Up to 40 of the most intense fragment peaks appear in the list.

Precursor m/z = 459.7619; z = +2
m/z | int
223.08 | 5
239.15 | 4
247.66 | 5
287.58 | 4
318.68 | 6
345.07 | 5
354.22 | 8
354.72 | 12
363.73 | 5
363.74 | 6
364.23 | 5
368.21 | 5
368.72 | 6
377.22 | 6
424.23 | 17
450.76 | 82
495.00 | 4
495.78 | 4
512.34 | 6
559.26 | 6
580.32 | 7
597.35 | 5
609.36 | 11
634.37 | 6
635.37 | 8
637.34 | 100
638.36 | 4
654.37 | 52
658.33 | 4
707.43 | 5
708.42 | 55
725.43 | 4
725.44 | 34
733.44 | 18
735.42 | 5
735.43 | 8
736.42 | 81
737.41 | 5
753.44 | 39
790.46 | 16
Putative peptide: QGVRVGGVF
Probability correct: 99%
Mods: none; Chemical formula: C41H67N13O11; Theoretical neutral mass: 917.5083 Da; Precursor mass error: +1.0 ppm; Explained intensity: 72%; Bond coverage: 6 of 8; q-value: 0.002; Protein match: Mth938 domain-containing protein (Aamdc, Q8R0P4); Stretches of unproven order: R4-G6
Fragment annotation: 637.34 = b7-NH3 | 450.76 = precursor-H2O²⁺ | 736.42 = b8-NH3 | 654.37 = b7 | 753.44 = b8 | 725.44 = a8 | 733.44 = y7 | 424.23 = b4-NH3 | 790.46 = y8 | 735.43 = b8-H2O | 580.32 = b6-NH3 | 634.37 = y6 | 377.22 = b8²⁺ | 318.68 = b7-H2O²⁺ | 597.35 = b6 | 368.21 = b8-H2O²⁺

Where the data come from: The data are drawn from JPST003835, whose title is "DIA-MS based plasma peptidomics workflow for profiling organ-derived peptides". The material is from Mus musculus. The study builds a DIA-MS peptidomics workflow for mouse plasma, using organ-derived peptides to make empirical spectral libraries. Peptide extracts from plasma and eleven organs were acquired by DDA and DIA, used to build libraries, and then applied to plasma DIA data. The peptides under study were measured in the absence of a protease digestion step. Analysis was carried out on timsTOF HT.